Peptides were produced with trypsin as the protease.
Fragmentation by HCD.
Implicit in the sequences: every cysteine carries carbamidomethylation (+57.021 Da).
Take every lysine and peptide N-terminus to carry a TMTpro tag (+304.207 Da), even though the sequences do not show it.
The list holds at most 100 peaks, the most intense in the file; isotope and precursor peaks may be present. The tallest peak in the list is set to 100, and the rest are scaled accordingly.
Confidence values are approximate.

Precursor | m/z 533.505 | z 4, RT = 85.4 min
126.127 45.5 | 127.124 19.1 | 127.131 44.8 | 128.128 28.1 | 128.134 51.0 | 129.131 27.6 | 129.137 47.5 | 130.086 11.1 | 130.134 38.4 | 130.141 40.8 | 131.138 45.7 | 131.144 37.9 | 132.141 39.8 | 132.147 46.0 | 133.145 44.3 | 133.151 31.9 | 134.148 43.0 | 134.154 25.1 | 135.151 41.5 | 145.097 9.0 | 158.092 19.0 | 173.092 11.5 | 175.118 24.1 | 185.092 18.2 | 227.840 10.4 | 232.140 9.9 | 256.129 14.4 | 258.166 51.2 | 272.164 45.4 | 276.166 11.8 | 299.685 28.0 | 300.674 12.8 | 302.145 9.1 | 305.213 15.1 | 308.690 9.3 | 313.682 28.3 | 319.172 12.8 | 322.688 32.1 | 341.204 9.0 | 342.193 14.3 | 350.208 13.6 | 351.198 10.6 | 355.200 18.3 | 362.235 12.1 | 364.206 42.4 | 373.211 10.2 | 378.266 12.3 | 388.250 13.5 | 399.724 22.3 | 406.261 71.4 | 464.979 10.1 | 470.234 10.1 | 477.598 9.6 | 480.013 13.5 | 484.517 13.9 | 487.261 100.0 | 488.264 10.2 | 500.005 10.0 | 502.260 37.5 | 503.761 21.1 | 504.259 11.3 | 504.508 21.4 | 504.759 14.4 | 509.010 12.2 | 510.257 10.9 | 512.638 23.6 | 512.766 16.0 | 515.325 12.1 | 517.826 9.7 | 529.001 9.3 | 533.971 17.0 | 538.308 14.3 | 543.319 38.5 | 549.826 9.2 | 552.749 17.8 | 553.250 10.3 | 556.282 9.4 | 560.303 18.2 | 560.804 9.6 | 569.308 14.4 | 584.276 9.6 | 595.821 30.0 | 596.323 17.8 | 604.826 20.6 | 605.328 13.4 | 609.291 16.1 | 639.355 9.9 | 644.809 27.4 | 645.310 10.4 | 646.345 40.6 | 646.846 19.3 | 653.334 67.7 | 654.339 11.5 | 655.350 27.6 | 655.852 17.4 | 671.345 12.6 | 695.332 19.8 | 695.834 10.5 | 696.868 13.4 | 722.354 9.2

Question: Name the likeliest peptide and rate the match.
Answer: THTTALAGRS(+79.97)PS(+79.97)PASGR
Match confidence: 95%

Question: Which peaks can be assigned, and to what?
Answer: {"126.127": "reporter", "127.124": "reporter", "127.131": "reporter", "128.128": "reporter", "128.134": "reporter", "129.131": "reporter", "129.137": "reporter", "130.134": "reporter", "130.141": "reporter", "131.138": "reporter", "131.144": "reporter", "132.141": "reporter", "132.147": "reporter", "133.145": "reporter", "133.151": "reporter", "134.148": "reporter", "134.154": "reporter", "135.151": "reporter", "145.097": "internal TA-CO", "158.092": "y1-NH3", "173.092": "internal TA", "175.118": "y1", "232.140": "y2", "256.129": "internal PAS", "272.164": "b2^2", "302.145": "y3-NH3", "305.213": "cleaved tag", "313.682": "b3-H2O^2", "319.172": "y3", "322.688": "b3^2", "364.206": "b4-H2O^2", "373.211": "b4^2", "378.266": "a1", "399.724": "b5-H2O^2", "406.261": "b1", "470.234": "y5-NH3", "487.261": "y5", "488.264": "y5+i", "509.010": "precursor-H3PO4^4", "515.325": "a2", "529.001": "precursor-H2O^4", "543.319": "b2", "552.749": "y11-H3PO4^2", "553.250": "y11-H3PO4^2+i", "556.282": "y6-H3PO4", "609.291": "y12-H3PO4^2", "644.809": "y13-H3PO4^2", "645.310": "y13-H3PO4^2+i", "653.334": "y7-H3PO4", "654.339": "y7-H3PO4+i", "695.332": "y14-H3PO4^2", "695.834": "y14-H3PO4^2+i"}